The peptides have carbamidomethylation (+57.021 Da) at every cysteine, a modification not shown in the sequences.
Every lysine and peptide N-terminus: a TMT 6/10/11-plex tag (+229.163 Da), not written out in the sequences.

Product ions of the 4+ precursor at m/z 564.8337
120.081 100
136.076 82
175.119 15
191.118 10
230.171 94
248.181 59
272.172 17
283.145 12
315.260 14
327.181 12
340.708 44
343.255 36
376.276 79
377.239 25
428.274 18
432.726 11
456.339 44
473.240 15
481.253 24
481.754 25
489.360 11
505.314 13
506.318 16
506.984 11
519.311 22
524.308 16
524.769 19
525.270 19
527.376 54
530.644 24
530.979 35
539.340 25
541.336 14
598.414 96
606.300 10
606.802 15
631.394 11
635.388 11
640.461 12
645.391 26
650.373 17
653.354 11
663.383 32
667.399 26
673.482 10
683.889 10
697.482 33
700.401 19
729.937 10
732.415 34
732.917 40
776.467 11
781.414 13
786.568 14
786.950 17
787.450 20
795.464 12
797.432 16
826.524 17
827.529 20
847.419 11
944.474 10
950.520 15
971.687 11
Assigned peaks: 376.276 y1 +K; 539.340 y2 +Y; 667.399 y3 +Q; 950.520 y6 +PAD; 683.889 y9++ +FIR; 732.415 y10++ +P; 377.239 b1 +F; 524.308 b2 +F; 340.708 b3++ +R; 519.311 b6++ +IPF; 795.464 b11++; 530.644 b11+++; 650.373 y3-NH3; 663.383 b3-NH3; 776.467 b4-NH3; 645.391 b8-NH3++; 786.950 b11-NH3++; 120.081 F immonium; 136.076 Y immonium; 230.171 intact tag; 530.979 b11+++ isotope; 732.917 y10++ isotope; 787.450 b11-NH3++ isotope
Ranking:
1. FFRIPFIRPADQYK [99%]
Molecular formula: C104[13C]8H168N24[15N]2O23
Intensity explained: 50%
Cleavages seen: 10 of 13
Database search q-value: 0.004
Protein match: Unconventional myosin-VI (Myo6, Q64331)
Protein positions: 1147-1160
Measured neutral mass: 2255.306 Da
Order taken from the database: I7-R8, P9-D11

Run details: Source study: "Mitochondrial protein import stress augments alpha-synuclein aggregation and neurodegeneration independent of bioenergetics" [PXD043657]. The sample comes from Mus musculus. Proteolysis: trypsin. What were the spectra measured on? Orbitrap Fusion Lumos.